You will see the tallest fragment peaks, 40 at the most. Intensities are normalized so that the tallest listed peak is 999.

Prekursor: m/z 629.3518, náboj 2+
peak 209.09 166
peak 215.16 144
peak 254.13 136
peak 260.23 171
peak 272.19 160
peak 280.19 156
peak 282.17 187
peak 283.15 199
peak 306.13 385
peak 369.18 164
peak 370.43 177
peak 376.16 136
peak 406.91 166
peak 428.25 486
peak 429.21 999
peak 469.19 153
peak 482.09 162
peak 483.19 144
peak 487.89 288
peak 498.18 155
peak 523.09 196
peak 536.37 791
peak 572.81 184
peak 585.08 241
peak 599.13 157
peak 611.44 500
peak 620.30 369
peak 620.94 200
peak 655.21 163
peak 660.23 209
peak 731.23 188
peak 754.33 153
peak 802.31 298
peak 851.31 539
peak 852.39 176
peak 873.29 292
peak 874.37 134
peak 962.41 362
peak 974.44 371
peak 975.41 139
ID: LGITAAAHFAASK
Match probability: 99%
PTMs: none
Theoretical neutral mass: 1256.6877 Da
Mass error: +1.1 ppm
From protein: L-Ala-D/L-Glu epimerase (ykfB, O34508)
Taxon: Bacillus subtilis
Peak labels: y9-H2O++ or a5 = 428.25 | y10 = 974.44 | precursor-H2O++ = 620.30 | y8 = 802.31 | y9 = 873.29 | y10++ = 487.89 | y6 = 660.23 | y5 = 523.09 | y7 = 731.23 | y12++ = 572.81 | y10 13C = 975.41 | y4 = 376.16 | y9 13C = 874.37

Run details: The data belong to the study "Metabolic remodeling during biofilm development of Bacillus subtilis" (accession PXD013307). This one is from Bacillus subtilis subsp. subtilis NCIB 3610 = ATCC 6051 = DSM 10. Experimental condition: strain: NCIB 3610; material: pellicle biofilm cells; time: 28 h. Digestion enzyme: trypsin. Peptides were fragmented with HCD. Fragment tolerance: 0.5 m/z.